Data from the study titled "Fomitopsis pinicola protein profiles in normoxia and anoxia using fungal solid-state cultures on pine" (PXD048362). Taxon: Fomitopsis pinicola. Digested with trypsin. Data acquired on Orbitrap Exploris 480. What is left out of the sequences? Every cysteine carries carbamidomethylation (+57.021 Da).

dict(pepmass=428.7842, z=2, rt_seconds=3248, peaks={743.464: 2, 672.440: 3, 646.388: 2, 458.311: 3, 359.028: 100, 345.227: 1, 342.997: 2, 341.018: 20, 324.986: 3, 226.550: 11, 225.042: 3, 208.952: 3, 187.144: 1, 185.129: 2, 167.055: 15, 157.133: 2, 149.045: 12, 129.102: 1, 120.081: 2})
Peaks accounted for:
y3 +GIR 345.227
y4 +I 458.311
y6 +TL 672.440
y7 +A 743.464
b2 +LA 185.129
a2 157.133
Match: LATLIGIR (0.90)
Error: -0.4 ppm
Intensity explained: 6%
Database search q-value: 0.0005
From protein: SCD domain-containing protein (FOMPIDRAFT_1116844, S8EG01)
Protein positions: 813-820
Order not shown by the fragments: T3-L4, G6-R8